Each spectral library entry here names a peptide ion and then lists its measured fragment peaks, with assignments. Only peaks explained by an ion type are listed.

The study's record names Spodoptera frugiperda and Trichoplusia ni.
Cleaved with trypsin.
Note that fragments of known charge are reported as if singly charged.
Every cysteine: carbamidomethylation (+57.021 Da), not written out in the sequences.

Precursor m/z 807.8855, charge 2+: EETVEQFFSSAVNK
120.081 | 55% <immonium F>
129.103 | 53% <y1-H2O>
130.087 | 22% <y1-NH3>
147.113 | 43% <y1>
231.097 | 42% <a2>
241.082 | 39% <b2-H2O>
244.129 | 19% <y2-NH3>
259.092 | 55% <b2>
261.156 | 80% <y2>
342.130 | 100% <b3-H2O>
357.174 | 57% <int(VEQ)>
360.140 | 27% <b3>
360.222 | 48% <y3>
405.175 | 17% <int(EQF)>
431.263 | 25% <y4>
441.198 | 40% <b4-H2O>
459.215 | 11% <b4>
518.295 | 32% <y5>
570.236 | 10% <b5-H2O>
605.328 | 50% <y6>
752.393 | 49% <y7>
845.378 | 12% <b7-H2O>
899.455 | 47% <y8>
1010.499 | 22% <y9-NH3>
1027.520 | 24% <y9>
1138.557 | 8% <y10-H2O>
1139.546 | 10% <y10-NH3>
1156.563 | 53% <y10>
1255.635 | 11% <y11>
1356.690 | 7% <y12>
Certainty: high, 99%

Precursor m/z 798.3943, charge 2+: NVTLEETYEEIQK
129.102 | 22% <y1-H2O>
130.086 | 12% <y1-NH3>
136.076 | 22% <immonium Y>
147.113 | 20% <y1>
183.113 | 4% <int(VT-H2O)>
186.123 | 100% <a2>
187.144 | 26% <int(TL-CO)>
197.092 | 5% <b2-NH3>
197.129 | 5% <int(TL-H2O)>
201.123 | 8% <int(VT)>
213.087 | 4% <int(ET-H2O)>
214.118 | 44% <b2>
215.139 | 15% <int(TL)>
225.123 | 3% <int(LE-H2O)>
231.096 | 3% <int(ET)>
241.082 | 3% <int(EE-H2O)>
242.150 | 7% <int(IQ)>
243.134 | 5% <int(LE)>
257.160 | 8% <y2-H2O>
258.144 | 15% <y2-NH3>
259.094 | 10% <int(EE)>
275.171 | 12% <y2>
293.112 | 7% <int(YE)>
297.155 | 32% <b3-H2O>
315.166 | 15% <b3>
344.180 | 5% <int(TLE)>
372.174 | 5% <int(LEE)>
376.148 | 3% <int(ETY-H2O)>
388.255 | 12% <y3>
394.161 | 3% <int(ETY)>
410.239 | 6% <b4-H2O>
422.154 | 8% <int(YEE)>
473.226 | 3% <int(TLEE)>
517.301 | 12% <y4>
523.201 | 8% <int(EETY)>
646.341 | 9% <y5>
809.402 | 9% <y6>
910.449 | 13% <y7>
1039.492 | 11% <y8>
1150.524 | 7% <y9-H2O>
1168.533 | 16% <y9>
1281.619 | 6% <y10>
1382.669 | 9% <y11>
Certainty: high, 99%

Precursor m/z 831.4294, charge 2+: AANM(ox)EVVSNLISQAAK
115.087 | 12% <a2>
129.103 | 29% <y1-H2O>
130.087 | 14% <y1-NH3>
143.082 | 15% <b2>
147.113 | 26% <y1>
186.089 | 5% <int(AN)>
198.088 | 9% <int(SQ-H2O)>
200.139 | 6% <y2-H2O>
201.124 | 12% <y2-NH3>
202.082 | 6% <int(SN)>
216.098 | 10% <int(SQ)>
218.150 | 20% <y2>
228.135 | 6% <int(NL)>
229.117 | 7% <int(EV)>
257.125 | 46% <b3>
259.075 | 17% <int(M(ox)E-H2O)>
262.086 | 37% <int(NM(ox))>
277.086 | 23% <int(M(ox)E)>
287.135 | 13% <int(SQA)>
289.185 | 27% <y3>
315.166 | 18% <int(SNL)>
333.123 | 8% <int(ANM(ox))>
340.162 | 7% <b4-CH4SO>
376.154 | 18% <int(M(ox)EV)>
391.129 | 34% <int(NM(ox)E)>
399.236 | 10% <y4-H2O>
400.218 | 13% <y4-NH3>
404.160 | 28% <b4>
414.239 | 13% <y8-NH3++>
417.246 | 17% <y4>
428.251 | 11% <int(SNLI)>
462.163 | 5% <int(ANM(ox)E)>
490.199 | 11% <int(NM(ox)EV)>
504.278 | 87% <y5>
516.172 | 12% <b5-NH3>
568.274 | 12% <b6-CH4SO>
615.241 | 9% <b6-NH3>
617.363 | 27% <y6>
730.451 | 13% <y7>
844.490 | 12% <y8>
931.523 | 86% <y9>
1013.568 | 5% <y10-NH3>
1030.591 | 100% <y10>
1129.663 | 46% <y11>
1258.703 | 14% <y12>
Certainty: high, 99%